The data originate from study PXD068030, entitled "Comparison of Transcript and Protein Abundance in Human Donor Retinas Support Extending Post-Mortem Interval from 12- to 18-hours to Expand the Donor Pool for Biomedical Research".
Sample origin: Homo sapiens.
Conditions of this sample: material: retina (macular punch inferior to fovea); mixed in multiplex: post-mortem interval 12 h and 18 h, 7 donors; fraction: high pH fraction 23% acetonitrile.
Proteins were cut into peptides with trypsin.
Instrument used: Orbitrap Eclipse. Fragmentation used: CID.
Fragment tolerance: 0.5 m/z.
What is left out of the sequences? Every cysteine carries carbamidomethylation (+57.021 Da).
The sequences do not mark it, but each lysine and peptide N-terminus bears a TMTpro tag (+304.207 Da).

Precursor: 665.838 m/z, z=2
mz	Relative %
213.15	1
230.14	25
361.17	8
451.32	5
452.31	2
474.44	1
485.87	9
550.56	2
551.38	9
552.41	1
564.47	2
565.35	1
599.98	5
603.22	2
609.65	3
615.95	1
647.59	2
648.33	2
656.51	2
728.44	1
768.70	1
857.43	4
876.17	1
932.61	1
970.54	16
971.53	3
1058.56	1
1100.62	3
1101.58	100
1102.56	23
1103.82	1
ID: EFFEIMPN
Conf.: high
Mods: only the fixed ones | Molecular formula: C56[13C]7H92N10[15N]2O17S | Intensity explained: 76% | Cleavages seen: 4 of 7 | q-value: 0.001 | From protein: Propionyl-CoA carboxylase beta chain, mitochondrial (PCCB, P05166) | Measured neutral mass: 1329.661 Da | Peptide ends: one end was not made by the enzyme | Order not fixed by the main ion series: E1-F3, P7-N8
Fragment ions:
230.14 → y2
361.17 → y3
728.44 → b3
857.43 → b4
970.54 → b5
1101.58 → b6
971.53 → b5 M+1
1102.56 → b6 M+1